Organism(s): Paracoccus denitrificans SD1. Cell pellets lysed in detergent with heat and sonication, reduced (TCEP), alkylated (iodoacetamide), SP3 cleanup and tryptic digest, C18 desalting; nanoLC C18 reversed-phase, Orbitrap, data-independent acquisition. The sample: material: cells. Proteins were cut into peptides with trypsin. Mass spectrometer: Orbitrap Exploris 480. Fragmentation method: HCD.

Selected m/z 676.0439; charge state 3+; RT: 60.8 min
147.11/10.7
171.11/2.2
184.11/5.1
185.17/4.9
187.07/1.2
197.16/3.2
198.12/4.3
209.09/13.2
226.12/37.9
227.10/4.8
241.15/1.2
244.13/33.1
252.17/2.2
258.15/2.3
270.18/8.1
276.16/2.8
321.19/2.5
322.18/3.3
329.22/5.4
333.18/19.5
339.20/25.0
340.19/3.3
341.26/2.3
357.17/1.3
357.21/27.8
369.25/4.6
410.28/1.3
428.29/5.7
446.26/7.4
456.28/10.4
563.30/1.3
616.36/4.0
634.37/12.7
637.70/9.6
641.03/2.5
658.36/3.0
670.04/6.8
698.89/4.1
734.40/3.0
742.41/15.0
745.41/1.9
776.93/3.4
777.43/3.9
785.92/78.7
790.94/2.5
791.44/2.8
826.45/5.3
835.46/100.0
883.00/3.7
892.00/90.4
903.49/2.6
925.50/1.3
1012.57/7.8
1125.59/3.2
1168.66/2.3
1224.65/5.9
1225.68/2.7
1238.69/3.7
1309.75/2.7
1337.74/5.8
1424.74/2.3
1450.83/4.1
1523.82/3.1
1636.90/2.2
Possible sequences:
1) DKLVSSEVRPAVEGLIGEK (confident)
Elemental formula: C88H152N24O30; Calculated mass: 2025.1106 Da; Explained intensity: 83%; Backbone bonds with an ion: 16 of 18; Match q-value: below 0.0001; Order not shown by the fragments: P10-V12
Assigned peaks: y1+ = 147.11, y2+ = 276.16, y3+ = 333.18, y4+ = 446.26, y6+ = 616.36, y7+ = 745.41, y10+ = 1012.57, y11+ = 1168.66, y12++ = 634.37, y13++ = 698.89, y14++ = 742.41, y15++ = 785.92, y16++ = 835.46, y17++ = 892.00, y18+++ = 637.70, b2+ = 244.13, b3+ = 357.21, b4+ = 456.28, b14++ = 734.40, b15++ = 790.94, y2-H2O+ = 258.15, y17-H2O++ = 883.00, b2-H2O+ = 226.12, b2-NH3+ = 227.10, b3-H2O+ = 339.20, b3-NH3+ = 340.19, a3+ = 329.22, a4+ = 428.29, prec-H2O+++ = 670.04, AV internal = 171.11, EG internal = 187.07, KLV internal = 341.26, b15++ 13C = 791.44